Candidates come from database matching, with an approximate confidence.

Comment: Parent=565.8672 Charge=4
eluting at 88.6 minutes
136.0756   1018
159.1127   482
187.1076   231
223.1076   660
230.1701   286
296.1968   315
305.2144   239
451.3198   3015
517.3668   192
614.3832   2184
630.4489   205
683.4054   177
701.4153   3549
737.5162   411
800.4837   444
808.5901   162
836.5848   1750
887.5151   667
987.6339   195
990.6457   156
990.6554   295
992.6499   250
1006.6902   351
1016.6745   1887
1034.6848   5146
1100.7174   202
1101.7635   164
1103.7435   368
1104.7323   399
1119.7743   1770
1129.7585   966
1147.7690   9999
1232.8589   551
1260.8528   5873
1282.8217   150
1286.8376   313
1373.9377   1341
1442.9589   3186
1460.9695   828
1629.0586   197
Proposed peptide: (tmtpro)-K(tmtpro)VPTIILSVSYK(tmtpro) (99%)
Modifications: a TMTpro tag on the N-terminus, a TMTpro tag on K1 and a TMTpro tag on K12
Precursor error: +0.4 ppm
Share of listed intensity explained: 92%
Observed mass: 2259.440 Da
Assigned peaks: 451.3198 y1; 614.3832 y2; 701.4153 y3; 800.4837 y4; 887.5151 y5; 737.5162 b1; 836.5848 b2; 1034.6848 b4; 1147.7690 b5; 1260.8528 b6; 1373.9377 b7; 1460.9695 b8; 683.4054 y3-H2O; 1016.6745 b4-H2O; 1129.7585 b5-H2O; 1442.9589 b8-H2O; 1629.0586 b10-H2O; 808.5901 a2; 1006.6902 a4; 1119.7743 a5; 1232.8589 a6; 159.1127 internal-SV-CO; 187.1076 internal-SV; 136.0756 imm. Y; 305.2144 intact tag

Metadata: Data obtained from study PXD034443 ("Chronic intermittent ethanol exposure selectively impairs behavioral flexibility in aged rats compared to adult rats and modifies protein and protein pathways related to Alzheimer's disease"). The sample was sourced from Rattus norvegicus. Sample conditions: material: hippocampus; time: young adult (8 weeks old at start); tmt mix: ethanol gavage and water gavage rats; fraction: 6. Digested with trypsin. For these measurements the instrument was Q Exactive HF.